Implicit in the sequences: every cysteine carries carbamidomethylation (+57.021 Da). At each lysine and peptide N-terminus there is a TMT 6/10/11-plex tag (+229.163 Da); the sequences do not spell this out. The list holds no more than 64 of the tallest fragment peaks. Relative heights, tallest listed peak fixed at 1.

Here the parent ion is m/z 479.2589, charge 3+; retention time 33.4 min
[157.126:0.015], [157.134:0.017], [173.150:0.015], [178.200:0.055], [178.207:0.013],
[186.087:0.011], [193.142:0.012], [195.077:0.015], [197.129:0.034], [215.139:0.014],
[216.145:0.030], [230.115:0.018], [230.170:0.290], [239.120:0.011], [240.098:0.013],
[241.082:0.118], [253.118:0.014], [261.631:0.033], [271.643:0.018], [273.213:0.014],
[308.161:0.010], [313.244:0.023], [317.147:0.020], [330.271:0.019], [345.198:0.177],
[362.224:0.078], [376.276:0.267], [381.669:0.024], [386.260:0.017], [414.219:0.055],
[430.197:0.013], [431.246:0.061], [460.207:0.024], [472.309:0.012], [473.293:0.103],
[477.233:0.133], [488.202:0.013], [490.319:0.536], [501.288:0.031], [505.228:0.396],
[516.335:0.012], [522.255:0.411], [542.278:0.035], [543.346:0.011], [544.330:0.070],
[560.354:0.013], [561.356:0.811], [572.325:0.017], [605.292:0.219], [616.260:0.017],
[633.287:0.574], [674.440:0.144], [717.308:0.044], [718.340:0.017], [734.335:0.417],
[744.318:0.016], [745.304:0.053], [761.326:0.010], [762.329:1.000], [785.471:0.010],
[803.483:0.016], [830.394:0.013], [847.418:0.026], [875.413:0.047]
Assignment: DCQEIANK (0.99)
PTMs: only the fixed ones | Theoretical neutral mass: 1434.7543 Da | Explained intensity: 79% | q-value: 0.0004 | Source protein: Fibrinogen gamma chain (Fgg, Q8VCM7) | Protein positions: 177-184 | Taxon: Mus musculus | Observed mass: 1434.755 Da | Order not shown by the fragments: none
Peak assignments: 762.329 -> b4+, 561.356 -> y3+, 633.287 -> b3+, 490.319 -> y2+, 734.335 -> a4+, 505.228 -> b2+, 230.170 -> cleaved tag, 376.276 -> y1+, 605.292 -> a3+, 345.198 -> b1+, 674.440 -> y4+, 477.233 -> a2+, 473.293 -> y2-NH3+, 544.330 -> y3-NH3+, 745.304 -> b4-NH3+, 875.413 -> b5+, 847.418 -> a5+, 616.260 -> b3-NH3+, 803.483 -> y5+, 744.318 -> b4-H2O+, 472.309 -> y2-H2O+, 543.346 -> y3-H2O+, 186.087 -> int. AN, 785.471 -> y5-H2O+

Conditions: The sample originates from Mus musculus. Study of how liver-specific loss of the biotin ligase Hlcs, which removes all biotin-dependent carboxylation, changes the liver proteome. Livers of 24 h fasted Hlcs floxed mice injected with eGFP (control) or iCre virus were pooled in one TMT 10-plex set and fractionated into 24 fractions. The proteins underwent trypsin digestion. Peptides were fragmented with HCD and the spectra were recorded on Orbitrap Fusion Lumos.